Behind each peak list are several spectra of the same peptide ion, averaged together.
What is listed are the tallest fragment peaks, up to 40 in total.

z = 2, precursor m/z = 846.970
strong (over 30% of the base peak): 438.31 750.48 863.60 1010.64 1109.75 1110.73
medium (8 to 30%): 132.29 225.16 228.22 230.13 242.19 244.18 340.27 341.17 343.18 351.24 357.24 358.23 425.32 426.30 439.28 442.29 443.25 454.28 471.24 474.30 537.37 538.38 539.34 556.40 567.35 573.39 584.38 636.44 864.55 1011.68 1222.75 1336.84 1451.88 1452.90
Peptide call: LQDNIVFLNVVSGFK
Confidence: very strong
Modifications: none; Elemental formula: C79H125N19O22; Monoisotopic mass: 1691.9247 Da; Matched intensity: 80%; Backbone bonds with an ion: 11 of 14; Residues the ladder does not order: L1-Q2, G13-K15
Labelled peaks: 351.24: y3; 438.31: y4; 537.37: y5; 636.44: y6; 750.48: y7; 863.60: y8; 1010.64: y9; 1109.75: y10; 1222.75: y11; 1336.84: y12; 1451.88: y13; 242.19: b2; 357.24: b3; 471.24: b4; 584.38: b5; 225.16: b2-17; 340.27: b3-17; 454.28: b4-17; 567.35: b5-17; 443.25: a4; 556.40: a5; 439.28: y4 iso1; 538.38: y5 iso1; 864.55: y8 iso1; 1011.68: y9 iso1; 1110.73: y10 iso1; 1452.90: y13 iso1

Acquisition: The sample originates from Zea mays. Method used for fragmentation: HCD. Fragment m/z values are accurate only to about 0.5.